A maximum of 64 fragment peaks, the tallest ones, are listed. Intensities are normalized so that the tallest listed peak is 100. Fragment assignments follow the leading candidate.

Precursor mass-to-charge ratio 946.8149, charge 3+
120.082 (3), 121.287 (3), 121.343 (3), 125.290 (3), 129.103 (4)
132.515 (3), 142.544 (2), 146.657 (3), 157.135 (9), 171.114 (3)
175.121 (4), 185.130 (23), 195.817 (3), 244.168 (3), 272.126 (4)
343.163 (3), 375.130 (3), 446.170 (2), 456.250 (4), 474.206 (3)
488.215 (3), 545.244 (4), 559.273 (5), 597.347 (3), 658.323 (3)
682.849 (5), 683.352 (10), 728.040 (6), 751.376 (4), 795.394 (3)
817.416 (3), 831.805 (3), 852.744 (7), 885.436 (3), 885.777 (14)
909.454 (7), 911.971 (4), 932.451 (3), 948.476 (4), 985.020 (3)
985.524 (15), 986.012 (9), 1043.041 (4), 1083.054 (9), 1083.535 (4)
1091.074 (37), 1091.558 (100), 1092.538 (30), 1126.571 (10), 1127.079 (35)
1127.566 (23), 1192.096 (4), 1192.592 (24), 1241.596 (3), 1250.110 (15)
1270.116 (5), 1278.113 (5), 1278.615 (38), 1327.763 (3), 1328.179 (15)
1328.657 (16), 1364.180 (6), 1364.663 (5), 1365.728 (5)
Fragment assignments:
175.121 → y(1) +R
1364.663 → y(12)
682.849 → y(12)++
985.020 → y(17)++
1091.074 → y(19)++ +PD
1126.571 → y(20)++ +A
1192.096 → y(21)++ +M
1278.113 → y(23)++ +GD
885.436 → y(24)+++ +V
185.130 → b(2) +IA
456.250 → b(5) +VGD
658.323 → b(7) +MA
795.394 → y(14)-H2O++
157.135 → a(2)
120.082 → imm(F)
Rank 1: IAVGDMAPDFTLKDNRGNMVNLAGYR - very likely, 90%
Chemical formula: C122H196N36O38S2
Explained intensity: 20%
Bond coverage: 8 of 25
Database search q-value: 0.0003
Organism: Acididesulfobacillus acetoxydans
Measured neutral mass: 2837.423 Da

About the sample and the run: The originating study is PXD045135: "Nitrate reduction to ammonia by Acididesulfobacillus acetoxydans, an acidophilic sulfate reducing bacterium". Origin (species): Acididesulfobacillus acetoxydans. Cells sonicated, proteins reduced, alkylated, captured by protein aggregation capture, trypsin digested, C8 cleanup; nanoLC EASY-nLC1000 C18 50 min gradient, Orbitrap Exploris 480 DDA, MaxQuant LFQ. Conditions of this sample: strain: DSM 29876; material: cells; medium: anoxic basal medium with glycerol and yeast extract; time: mid-exponential phase; treatment: nitrate as electron acceptor (20 mM nitrate). Proteolysis: trypsin. The instrument was Orbitrap Exploris 480, and the fragmentation method was HCD.